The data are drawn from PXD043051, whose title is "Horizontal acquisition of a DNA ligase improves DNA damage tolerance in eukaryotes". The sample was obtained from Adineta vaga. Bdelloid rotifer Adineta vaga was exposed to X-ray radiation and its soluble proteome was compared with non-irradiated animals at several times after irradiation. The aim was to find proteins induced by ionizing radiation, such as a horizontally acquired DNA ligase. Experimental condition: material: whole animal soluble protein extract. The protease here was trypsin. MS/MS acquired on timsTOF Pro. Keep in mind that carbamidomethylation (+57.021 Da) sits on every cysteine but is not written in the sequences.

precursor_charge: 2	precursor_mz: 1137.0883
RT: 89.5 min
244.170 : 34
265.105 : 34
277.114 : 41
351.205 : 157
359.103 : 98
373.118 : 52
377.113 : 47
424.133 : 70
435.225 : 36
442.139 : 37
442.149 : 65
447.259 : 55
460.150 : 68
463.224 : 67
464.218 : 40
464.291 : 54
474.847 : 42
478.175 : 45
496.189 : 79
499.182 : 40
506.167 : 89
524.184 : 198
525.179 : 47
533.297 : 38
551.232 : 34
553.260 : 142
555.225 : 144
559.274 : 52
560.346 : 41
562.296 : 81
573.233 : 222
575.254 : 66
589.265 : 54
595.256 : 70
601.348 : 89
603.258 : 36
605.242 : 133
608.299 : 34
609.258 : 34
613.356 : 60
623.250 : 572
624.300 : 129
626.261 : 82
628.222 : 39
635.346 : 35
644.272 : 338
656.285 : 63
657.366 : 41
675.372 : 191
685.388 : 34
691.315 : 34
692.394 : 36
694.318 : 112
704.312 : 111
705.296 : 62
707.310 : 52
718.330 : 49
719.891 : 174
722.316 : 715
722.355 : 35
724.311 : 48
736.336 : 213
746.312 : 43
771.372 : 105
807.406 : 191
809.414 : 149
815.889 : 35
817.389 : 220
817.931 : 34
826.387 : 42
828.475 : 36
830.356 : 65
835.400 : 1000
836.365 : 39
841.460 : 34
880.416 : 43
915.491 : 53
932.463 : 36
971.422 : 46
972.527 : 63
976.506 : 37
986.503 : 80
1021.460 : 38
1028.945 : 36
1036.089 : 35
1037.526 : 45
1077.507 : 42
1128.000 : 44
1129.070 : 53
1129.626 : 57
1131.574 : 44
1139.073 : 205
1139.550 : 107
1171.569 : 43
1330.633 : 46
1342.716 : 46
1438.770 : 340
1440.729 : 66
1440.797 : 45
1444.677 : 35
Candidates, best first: {"CDTFVVLPPLTDSNLHIFGK": 0.99}
Mods: only the fixed ones | Chemical formula: C104H161N25O30S | Calculated monoisotopic mass: 2272.1562 Da | Precursor error: +2.6 ppm | Matched intensity: 47% | Cleavages seen: 12 of 19 | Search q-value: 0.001 | Precursor neutral mass: 2272.162 Da | Specificity: one end was not made by the enzyme | Order not fixed by the main ion series: C1-T3, P9-L10, T11-D12, N14-L15, F18-K20
Interpreted peaks: y3 (351.205), y4 (464.291), y5 (601.348), y7 (828.475), y8 (915.491), y10 (1131.574), y13 (1438.770), y13^2 (719.891), b3 (377.113), b4 (524.184), b5 (623.250), b6 (722.316), b7 (835.400), b8 (932.463), y4-NH3 (447.259), b3-H2O (359.103), b4-H2O (506.167), b5-H2O (605.242), b6-H2O (704.312), b7-H2O (817.389), a4 (496.189), a5 (595.256), a7 (807.406)